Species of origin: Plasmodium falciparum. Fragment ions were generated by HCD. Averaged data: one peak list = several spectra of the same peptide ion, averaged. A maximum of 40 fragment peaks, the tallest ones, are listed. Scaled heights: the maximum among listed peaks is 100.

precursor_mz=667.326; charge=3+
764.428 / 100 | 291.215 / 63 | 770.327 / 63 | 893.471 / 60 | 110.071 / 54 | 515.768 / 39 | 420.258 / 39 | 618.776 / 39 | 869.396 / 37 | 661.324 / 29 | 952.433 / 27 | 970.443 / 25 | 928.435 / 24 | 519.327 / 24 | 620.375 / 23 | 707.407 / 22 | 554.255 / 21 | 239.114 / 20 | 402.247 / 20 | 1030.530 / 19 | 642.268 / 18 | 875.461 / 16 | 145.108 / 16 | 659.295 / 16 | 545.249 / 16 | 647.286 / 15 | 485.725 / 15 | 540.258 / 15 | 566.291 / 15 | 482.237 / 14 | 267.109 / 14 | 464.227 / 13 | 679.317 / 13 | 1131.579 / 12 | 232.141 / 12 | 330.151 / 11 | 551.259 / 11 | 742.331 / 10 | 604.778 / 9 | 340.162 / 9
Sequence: (itraq4)-SYSC(cam)QVTHEGSTVEK(itraq4)
Estimated probability: 0.99
Competing matches: none close
Mods: an iTRAQ 4-plex tag on the N-terminus, carbamidomethylation on C4 and an iTRAQ 4-plex tag on K15 | Formula: C78[13C]6H134N22[15N]2O30S | Calculated monoisotopic mass: 1998.9560 Da | Backbone bonds with an ion: 13 of 14 | Residues whose order the peaks leave open: Y2-S3
Fragment matches: 110.071 imm. H | 145.108 intact tag | 232.141 b(1) | 239.114 internal TH | 267.109 internal HE | 291.215 y(1) | 402.247 y(2)-H2O | 420.258 y(2) | 464.227 b(3)-H2O | 482.237 b(3) | 515.768 y(8)(2+) | 519.327 y(3) | 545.249 b(8)-H2O(2+) | 554.255 b(8)(2+) | 566.291 y(9)(2+) | 618.776 b(9)(2+) | 620.375 y(4) | 642.268 b(4) | 647.286 b(10)(2+) | 661.324 precursor-H2O(3+) | 707.407 y(5) | 742.331 a(5) | 764.428 y(6) | 770.327 b(5) | 869.396 b(6) | 875.461 y(7)-H2O | 893.471 y(7) | 952.433 b(7)-H2O | 970.443 b(7) | 1030.530 y(8) | 1131.579 y(9)